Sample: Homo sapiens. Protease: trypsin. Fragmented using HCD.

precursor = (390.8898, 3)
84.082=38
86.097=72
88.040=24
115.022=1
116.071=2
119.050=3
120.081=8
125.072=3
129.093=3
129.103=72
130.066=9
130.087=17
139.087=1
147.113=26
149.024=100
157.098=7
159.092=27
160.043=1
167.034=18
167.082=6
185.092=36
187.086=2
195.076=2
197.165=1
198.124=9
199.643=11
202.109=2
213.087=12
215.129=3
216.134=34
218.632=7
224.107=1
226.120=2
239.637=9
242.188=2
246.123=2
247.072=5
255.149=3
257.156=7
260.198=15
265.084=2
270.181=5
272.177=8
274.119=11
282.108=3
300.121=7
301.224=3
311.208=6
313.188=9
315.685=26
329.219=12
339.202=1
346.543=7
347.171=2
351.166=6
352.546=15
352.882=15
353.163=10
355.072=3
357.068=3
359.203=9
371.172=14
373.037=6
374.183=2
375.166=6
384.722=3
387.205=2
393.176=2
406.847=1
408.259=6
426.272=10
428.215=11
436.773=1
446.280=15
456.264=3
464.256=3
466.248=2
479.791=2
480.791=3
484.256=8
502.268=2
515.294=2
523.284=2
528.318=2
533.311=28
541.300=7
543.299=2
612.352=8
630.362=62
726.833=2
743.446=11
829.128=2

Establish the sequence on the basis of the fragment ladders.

Since the precursor at m/z 390.8898 has charge 3+, its neutral mass is 1169.648 Da.

y ions, from the C-terminus, starting at water plus a proton (19.018):
y1 147.113: +128.095 = K
y2 260.198: +113.085 = L/I
y3 446.280: +186.082 = W
y4 533.311: +87.031 = S
y5 630.362: +97.051 = P
y6 743.446: +113.084 = L/I
Subtracting the last y ion from MH+: 427.21 = a stretch that the mass alone does not identify

Series: b; read from: N-terminus; start: a proton (1.007):
b2 213.087: +212.080 = a gap, perhaps D + P
b3 300.121: +87.034 = S
b4 428.215: +128.094 = K
b5 541.300: +113.085 = L/I

These singly charged ions give only part of the sequence: [212.080]SKLPSWLK. Mass does not tell L from I, so L stands for either.

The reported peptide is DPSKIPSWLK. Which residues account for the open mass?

- DP: calculated 212.080, observed 212.080
The whole peptide comes to 1169.644 Da, against 1169.648 measured.

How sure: confident
Ion assignments:
- y1, 147.113
- y2, 260.198
- y3, 446.280
- y4, 533.311
- y5, 630.362
- y5^2, 315.685
- y6, 743.446
- y8^2, 479.791
- y9^2, 528.318
- y9^3, 352.546
- b2, 213.087
- b3, 300.121
- b4, 428.215
- b5, 541.300
- y1-18, 129.103
- y1-17, 130.087
- y2-18, 242.188
- y3-17^2, 215.129
- y4-18, 515.294
- y5-18, 612.352
- b2-18, 195.076
- b3-18, 282.108
- b5-18, 523.284
- a1, 88.040
- a2, 185.092
- internal-SK-18, 198.124
- internal-SK, 216.134
- internal-SW-28, 246.123
- internal-SW, 274.119
- internal-SKI-18, 311.208
- internal-PSK, 313.188
- internal-SKI, 329.219
- internal-PSW-18, 353.163
- internal-PSW, 371.172
- internal-SWL, 387.205
- internal-PSKI, 426.272
- internal-IPSW, 484.256
- imm K-17, 84.082
- imm L/I, 86.097
- imm W, 159.092
- y9^3 M+1, 352.882